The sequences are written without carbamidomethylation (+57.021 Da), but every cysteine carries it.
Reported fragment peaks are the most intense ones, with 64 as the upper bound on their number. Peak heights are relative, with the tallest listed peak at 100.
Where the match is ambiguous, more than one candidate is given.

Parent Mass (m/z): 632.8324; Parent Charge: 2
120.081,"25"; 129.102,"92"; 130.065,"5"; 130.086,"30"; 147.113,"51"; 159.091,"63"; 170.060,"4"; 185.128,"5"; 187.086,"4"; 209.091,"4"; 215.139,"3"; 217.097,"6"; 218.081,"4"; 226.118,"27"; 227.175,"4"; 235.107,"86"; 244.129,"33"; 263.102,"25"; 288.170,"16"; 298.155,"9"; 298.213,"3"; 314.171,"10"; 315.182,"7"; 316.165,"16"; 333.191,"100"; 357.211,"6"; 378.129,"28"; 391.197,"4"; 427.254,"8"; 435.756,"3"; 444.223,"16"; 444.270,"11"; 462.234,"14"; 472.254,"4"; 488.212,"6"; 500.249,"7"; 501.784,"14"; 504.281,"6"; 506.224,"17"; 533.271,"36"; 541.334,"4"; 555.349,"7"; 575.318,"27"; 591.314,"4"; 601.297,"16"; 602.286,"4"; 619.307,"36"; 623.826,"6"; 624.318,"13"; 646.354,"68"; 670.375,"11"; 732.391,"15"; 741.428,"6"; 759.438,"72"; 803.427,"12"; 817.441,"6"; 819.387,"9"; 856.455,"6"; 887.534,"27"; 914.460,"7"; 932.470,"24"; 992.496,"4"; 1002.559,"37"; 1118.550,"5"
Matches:
1. N[Deamidated]FDKILAEWK: secure, 99%
Molecular formula: C60H89N13O17
Mass error: +0.2 ppm
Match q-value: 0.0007
Precursor neutral mass: 1263.650 Da
Order taken from the database: none
Ions assigned: 147.113 is y1, 333.191 is y2, 462.234 is y3, 533.271 is y4, 646.354 is y5, 759.438 is y6, 887.534 is y7, 444.270 is y7²⁺, 1002.559 is y8, 501.784 is y8²⁺, 575.318 is y9²⁺, 263.102 is b2, 378.129 is b3, 506.224 is b4, 619.307 is b5, 732.391 is b6, 803.427 is b7, 932.470 is b8, 1118.550 is b9, 129.102 is y1-H2O, 130.086 is y1-NH3, 315.182 is y2-H2O, 316.165 is y2-NH3, 444.223 is y3-H2O, 741.428 is y6-H2O, 435.756 is y7-NH3²⁺, 488.212 is b4-H2O, 601.297 is b5-H2O, 602.286 is b5-NH3, 914.460 is b8-H2O, 235.107 is a2, 591.314 is a5, 623.826 is parent-H2O²⁺, 624.318 is parent-NH3²⁺, 185.128 is LA internal, 227.175 is IL internal, 244.129 is DK internal, 298.213 is ILA internal, 314.171 is LAE internal, 357.211 is DKI internal, 391.197 is FDK internal, 427.254 is ILAE internal, 500.249 is LAEW internal, 504.281 is FDKI internal, 120.081 is imm F, 159.091 is imm W

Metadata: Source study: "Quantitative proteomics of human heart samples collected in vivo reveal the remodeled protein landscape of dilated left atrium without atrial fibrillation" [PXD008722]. Species sampled: Homo sapiens. Conditions of this sample: material: right atrium biopsy; clinical group: mitral valve regurgitation; fraction: 4. The protein sample was treated with trypsin for digestion. Run on Q Exactive, fragmented with HCD.